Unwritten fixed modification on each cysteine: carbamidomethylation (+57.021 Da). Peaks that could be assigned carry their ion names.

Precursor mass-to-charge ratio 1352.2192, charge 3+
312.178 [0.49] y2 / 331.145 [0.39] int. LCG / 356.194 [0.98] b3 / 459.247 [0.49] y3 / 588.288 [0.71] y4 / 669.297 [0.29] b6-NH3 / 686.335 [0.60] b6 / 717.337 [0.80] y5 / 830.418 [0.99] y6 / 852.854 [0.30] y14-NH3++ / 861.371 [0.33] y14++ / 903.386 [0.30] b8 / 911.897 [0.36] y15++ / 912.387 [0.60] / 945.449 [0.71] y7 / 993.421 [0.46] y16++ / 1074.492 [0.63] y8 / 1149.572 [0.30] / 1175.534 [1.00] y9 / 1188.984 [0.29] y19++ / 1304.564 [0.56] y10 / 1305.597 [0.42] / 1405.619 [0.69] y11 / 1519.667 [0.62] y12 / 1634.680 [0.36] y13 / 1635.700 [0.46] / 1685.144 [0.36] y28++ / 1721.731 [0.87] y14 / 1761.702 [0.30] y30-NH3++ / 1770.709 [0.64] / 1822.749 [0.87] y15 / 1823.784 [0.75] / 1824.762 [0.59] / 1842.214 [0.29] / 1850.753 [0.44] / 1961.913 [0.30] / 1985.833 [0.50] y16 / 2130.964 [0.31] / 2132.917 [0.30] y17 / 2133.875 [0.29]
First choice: NQLCGLCGNNDDESTN[Deamidated]EFYTSDNTETEDIEEFHR
Assignment confidence: 35%
Not ruled out: NQLCGLCGNNDDESTNEFYTSDNTETEDIEEFHR isolated at M+1, 35%; NQLCGLCGNN[Deamidated]DDESTNEFYTSDNTETEDIEEFHR, 10%; NQLCGLCGN[Deamidated]NDDESTNEFYTSDNTETEDIEEFHR, 5%
Precursor neutral mass: 4053.636 Da

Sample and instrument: The proteins underwent trypsin digestion. Fragmentation: HCD.